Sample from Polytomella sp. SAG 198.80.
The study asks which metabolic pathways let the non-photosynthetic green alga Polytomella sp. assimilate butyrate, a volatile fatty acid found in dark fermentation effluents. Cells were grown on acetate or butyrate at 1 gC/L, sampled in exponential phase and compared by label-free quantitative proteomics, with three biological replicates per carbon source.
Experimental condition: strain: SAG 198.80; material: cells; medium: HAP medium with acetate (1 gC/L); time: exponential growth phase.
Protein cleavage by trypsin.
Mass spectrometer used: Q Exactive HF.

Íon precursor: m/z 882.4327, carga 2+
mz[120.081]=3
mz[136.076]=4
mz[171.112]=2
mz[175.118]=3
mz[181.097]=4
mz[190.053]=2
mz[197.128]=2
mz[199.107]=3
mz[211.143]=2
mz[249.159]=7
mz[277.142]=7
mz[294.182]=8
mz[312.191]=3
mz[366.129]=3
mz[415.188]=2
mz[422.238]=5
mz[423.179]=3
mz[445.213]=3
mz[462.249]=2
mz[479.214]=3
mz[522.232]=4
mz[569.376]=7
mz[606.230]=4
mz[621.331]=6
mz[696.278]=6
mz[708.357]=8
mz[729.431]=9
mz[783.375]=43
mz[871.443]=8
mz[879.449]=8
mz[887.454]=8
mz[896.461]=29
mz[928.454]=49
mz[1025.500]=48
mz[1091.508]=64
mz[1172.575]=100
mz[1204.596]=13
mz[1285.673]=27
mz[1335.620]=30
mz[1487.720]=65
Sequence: LYSDLFEIGTYTWR (confidence 99%)
Mods: none
Formula: C84H118N18O24
Calculated monoisotopic mass: 1762.8566 Da
Precursor mass error: -3.3 ppm
Explained intensity: 59%
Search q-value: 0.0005
Observed mass: 1762.851 Da
Ion assignments: {"120.081": "F immonium", "136.076": "Y immonium", "171.112": "int IG", "175.118": "y1", "249.159": "a2", "366.129": "int YSD", "445.213": "y3-NH3", "462.249": "y3", "479.214": "b4", "708.357": "y5-H2O", "783.375": "y6", "879.449": "y7-NH3", "896.461": "y7", "1025.500": "y8", "1172.575": "y9", "1285.673": "y10", "1487.720": "y12"}